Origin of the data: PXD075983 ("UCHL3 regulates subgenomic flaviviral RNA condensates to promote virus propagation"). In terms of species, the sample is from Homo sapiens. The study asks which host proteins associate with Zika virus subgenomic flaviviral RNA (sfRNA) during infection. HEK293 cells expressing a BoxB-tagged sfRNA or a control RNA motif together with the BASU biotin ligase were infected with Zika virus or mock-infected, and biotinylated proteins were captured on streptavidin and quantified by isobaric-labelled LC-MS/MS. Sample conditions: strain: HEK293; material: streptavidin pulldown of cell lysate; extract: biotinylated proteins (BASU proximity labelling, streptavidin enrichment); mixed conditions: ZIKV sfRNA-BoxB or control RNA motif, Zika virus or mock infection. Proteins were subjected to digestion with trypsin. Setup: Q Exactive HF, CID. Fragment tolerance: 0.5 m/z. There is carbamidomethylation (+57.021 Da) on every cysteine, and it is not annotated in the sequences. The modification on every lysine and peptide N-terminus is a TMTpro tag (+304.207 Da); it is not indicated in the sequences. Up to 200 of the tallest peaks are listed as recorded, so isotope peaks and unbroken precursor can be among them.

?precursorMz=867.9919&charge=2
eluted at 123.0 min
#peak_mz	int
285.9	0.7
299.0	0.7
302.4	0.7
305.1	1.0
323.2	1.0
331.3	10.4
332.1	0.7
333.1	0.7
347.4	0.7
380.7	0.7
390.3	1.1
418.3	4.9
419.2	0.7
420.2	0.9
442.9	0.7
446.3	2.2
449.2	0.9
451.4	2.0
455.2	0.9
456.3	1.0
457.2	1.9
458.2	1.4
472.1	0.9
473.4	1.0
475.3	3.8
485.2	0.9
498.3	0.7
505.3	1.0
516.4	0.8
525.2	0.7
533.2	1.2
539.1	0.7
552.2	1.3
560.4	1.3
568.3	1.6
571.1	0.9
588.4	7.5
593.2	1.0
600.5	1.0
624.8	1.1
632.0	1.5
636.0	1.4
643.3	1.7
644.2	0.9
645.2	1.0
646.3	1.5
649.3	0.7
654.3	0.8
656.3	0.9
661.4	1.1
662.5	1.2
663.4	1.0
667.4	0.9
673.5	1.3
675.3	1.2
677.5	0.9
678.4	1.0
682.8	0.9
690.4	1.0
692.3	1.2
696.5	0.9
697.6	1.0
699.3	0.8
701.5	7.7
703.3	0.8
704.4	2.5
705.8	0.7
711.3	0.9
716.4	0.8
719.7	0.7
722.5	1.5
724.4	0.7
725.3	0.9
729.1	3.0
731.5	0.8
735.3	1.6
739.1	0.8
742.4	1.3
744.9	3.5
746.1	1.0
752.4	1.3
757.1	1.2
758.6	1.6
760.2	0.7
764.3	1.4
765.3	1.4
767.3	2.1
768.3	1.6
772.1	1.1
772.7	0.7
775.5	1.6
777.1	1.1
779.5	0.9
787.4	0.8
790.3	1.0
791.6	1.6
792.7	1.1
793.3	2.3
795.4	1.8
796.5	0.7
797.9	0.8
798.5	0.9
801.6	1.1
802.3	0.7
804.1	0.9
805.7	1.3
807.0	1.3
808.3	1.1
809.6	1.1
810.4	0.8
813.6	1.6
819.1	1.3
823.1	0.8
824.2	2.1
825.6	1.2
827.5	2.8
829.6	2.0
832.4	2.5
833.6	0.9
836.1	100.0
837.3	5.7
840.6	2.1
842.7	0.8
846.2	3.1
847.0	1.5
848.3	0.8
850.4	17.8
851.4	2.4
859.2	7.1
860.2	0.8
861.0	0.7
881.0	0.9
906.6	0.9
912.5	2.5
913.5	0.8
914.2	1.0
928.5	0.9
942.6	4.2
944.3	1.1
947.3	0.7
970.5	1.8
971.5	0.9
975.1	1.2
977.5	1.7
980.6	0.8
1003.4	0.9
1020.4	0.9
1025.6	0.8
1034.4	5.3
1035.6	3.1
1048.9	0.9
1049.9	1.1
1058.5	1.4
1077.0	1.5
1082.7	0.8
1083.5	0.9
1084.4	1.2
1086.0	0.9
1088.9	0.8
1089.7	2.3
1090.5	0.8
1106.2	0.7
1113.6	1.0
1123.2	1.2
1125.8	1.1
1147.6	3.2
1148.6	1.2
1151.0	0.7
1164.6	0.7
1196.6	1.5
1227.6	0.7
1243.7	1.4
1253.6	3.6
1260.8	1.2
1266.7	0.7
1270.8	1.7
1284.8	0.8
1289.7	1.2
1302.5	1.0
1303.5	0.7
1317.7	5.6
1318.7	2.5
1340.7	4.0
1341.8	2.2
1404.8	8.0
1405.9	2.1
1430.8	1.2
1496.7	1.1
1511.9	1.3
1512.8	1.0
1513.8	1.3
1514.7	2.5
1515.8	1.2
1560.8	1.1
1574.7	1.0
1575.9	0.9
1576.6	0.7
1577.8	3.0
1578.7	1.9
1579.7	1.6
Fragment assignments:
y3	331.3
y4	446.3
y7	793.3
y10	1034.4
y11	1147.6
y13	1317.7
b1	418.3
b2	475.3
b3	588.4
b4	701.5
b7	942.6
b8	1089.7
b11	1404.8
precursor-H2O 2+	859.2
b1 iso1	419.2
y10 iso1	1035.6
y11 iso1	1148.6
y13 iso1	1318.7
b11 iso1	1405.9
First choice: LGLLGALM[+15.9949]AEDGVR (very high)
Modifications: oxidation on M8
Mass error: +1.3 ppm
Intensity explained: 20%
Protein match: Sentrin-specific protease 3 (SENP3, Q9H4L4)
Organism: Homo sapiens
Precursor neutral mass: 1733.969 Da
Stretches of unproven order: G5-L7, A9-E10, G12-R14